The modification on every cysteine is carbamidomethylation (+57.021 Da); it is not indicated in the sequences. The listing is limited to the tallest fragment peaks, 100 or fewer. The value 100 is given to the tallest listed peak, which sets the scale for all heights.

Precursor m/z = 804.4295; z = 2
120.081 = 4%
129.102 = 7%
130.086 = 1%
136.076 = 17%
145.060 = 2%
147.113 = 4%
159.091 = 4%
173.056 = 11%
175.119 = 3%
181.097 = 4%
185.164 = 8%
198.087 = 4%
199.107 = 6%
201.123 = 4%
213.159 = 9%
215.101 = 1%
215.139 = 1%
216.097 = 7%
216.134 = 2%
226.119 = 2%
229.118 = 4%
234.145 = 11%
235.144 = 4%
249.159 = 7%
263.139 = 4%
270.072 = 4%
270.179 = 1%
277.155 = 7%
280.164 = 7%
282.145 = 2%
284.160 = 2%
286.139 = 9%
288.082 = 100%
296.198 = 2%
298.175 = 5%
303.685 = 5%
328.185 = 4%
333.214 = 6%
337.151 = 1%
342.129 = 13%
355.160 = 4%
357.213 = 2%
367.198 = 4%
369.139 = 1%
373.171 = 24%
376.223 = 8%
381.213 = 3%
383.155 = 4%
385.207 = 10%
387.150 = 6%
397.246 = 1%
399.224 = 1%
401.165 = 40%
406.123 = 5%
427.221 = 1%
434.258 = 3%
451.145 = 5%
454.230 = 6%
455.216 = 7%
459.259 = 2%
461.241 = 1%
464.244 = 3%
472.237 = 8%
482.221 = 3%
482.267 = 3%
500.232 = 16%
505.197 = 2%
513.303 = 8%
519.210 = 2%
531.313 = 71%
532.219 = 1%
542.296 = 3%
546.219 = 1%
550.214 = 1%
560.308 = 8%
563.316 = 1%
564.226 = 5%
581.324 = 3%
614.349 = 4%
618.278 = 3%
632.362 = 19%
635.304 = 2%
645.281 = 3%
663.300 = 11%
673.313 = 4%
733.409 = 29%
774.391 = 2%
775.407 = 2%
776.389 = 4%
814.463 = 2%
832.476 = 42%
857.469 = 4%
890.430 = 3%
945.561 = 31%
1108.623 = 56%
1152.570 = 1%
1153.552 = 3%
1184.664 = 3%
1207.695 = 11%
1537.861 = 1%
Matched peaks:
147.113,y1+
234.145,y2+
333.214,y3+
434.258,y4+
531.313,y5+
632.362,y6+
733.409,y7+
832.476,y8+
945.561,y9+
1108.623,y10+
1207.695,y11+
173.056,b2+
288.082,b3+
401.165,b4+
500.232,b5+
663.300,b6+
776.389,b7+
129.102,y1-H2O+
130.086,y1-NH3+
216.134,y2-H2O+
513.303,y5-H2O+
614.349,y6-H2O+
814.463,y8-H2O+
270.072,b3-H2O+
383.155,b4-H2O+
482.221,b5-H2O+
645.281,b6-H2O+
145.060,a2+
373.171,a4+
472.237,a5+
635.304,a6+
181.097,internal TP-H2O
185.164,internal LV-CO
199.107,internal TP
201.123,internal VT
213.159,internal LV
229.118,internal DL
235.144,internal VY-CO
249.159,internal YI-CO
263.139,internal VY
277.155,internal YI
280.164,internal PTV-H2O
286.139,internal GDL
298.175,internal PTV
328.185,internal DLV
376.223,internal LVY
385.207,internal GDLV
399.224,internal VTTP
136.076,immonium Y
Possible sequences:
  DGDLVYIVTTPTVSK, probability 99%
Modifications: none
Molecular formula: C72H118N16O25
Precursor error: -0.6 ppm
Bond coverage: 13 of 14
From protein: Ribonuclease J (rnj, A0AAX1K353)
Species: Streptococcus mutans
Order taken from the database: D1-G2

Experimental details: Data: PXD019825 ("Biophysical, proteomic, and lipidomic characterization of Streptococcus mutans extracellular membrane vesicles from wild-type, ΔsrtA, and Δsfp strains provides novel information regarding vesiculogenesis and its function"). Species: Streptococcus mutans serotype C. Bligh and Dyer protein extraction, trypsin/Lys-C digestion, nanoLC on C18 with a 260 min gradient, Q Exactive HF Orbitrap, label-free, data-dependent acquisition. The proteins underwent trypsin digestion. Note that the instrument was Q Exactive HF.